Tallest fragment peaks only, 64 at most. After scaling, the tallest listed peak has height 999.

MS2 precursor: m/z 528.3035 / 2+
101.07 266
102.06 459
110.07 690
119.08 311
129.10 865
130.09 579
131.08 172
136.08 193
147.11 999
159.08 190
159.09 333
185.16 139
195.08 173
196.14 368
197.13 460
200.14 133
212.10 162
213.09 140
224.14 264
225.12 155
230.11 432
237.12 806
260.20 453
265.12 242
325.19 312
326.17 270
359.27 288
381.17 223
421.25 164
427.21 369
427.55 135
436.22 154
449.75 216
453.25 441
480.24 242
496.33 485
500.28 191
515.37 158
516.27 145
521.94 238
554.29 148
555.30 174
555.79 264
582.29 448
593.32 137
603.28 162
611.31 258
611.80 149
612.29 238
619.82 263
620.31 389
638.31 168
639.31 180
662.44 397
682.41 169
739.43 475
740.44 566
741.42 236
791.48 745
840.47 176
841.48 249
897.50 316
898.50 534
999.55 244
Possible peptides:
1. TYEFLVRK (90%)
Modifications: none
Theoretical neutral mass: 1054.5811 Da
Precursor mass error: +10.7 ppm
Intensity explained: 27%
Backbone bonds with an ion: 4 of 7
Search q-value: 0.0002
Source protein: Bacterial membrane protein YfhO (Celly_2726, F0RAI0)
Organism: Cellulophaga lytica
Precursor neutral mass: 1054.592 Da
Annotated peaks: 147.11 y1, 515.37 y4, 662.44 y5, 791.48 y6, 265.12 b2, 129.10 y1-H2O, 130.09 y1-NH3, 237.12 a2, 102.06 imm. E, 136.08 imm. Y

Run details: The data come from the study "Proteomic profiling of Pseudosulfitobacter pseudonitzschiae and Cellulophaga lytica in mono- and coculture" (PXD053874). Organisms in this study: Cellulophaga lytica and Pseudosulfitobacter pseudonitzschiae. The sample: material: cells from agar colonies; medium: RMAR agar (1.2% agar). Digestion of the proteins employed trypsin. Instrument = Orbitrap Exploris 480; fragmentation = HCD.